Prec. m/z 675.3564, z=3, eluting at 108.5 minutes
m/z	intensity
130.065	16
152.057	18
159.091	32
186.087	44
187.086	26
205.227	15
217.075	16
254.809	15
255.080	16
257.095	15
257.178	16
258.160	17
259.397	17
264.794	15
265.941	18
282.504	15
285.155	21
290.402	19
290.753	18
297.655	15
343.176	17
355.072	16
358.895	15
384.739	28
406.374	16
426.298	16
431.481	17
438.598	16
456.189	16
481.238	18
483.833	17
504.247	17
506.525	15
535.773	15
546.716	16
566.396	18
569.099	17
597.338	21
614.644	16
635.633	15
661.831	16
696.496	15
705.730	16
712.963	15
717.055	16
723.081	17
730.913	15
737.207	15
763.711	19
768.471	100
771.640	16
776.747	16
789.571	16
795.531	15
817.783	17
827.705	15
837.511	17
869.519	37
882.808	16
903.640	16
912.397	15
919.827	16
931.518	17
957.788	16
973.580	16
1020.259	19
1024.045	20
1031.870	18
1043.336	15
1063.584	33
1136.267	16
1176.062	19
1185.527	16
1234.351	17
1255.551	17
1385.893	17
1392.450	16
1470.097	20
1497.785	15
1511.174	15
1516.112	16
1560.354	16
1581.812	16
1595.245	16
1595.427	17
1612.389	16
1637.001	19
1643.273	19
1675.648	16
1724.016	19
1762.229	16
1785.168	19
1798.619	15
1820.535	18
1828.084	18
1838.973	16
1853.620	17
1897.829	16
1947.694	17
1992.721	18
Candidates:
- ANVAAAVAEDGWTPLQLAAR: 0.90
PTMs: none
Molecular formula: C89H142N26O28
Mass error: -0.7 ppm
Intensity explained: 17%
Bond coverage: 5 of 19
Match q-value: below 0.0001
Protein match: Uncharacterized protein (CHLRE_05g248100v5, A0A2K3DS08)
Species: Chlamydomonas reinhardtii
Order not shown by the fragments: A1-N2, A4-V7, A8-W12, P14-R20
Peak assignments: {"y7": 768.471, "y7^2": 384.739, "y8": 869.519, "y18": 1838.973, "b2": 186.087, "b3": 285.155, "b7": 597.338, "b6-NH3": 481.238, "immonium W": 159.091}

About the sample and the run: The sample under study is from Chlamydomonas reinhardtii. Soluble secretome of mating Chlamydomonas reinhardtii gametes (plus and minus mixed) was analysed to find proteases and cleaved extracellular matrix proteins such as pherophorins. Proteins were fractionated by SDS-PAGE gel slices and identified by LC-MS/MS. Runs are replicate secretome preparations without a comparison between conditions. The sample: material: soluble secretome of mating gametes; extract: SDS-PAGE gel slice, tryptic digest. Protease for the digest: trypsin. Instrument | Orbitrap Fusion.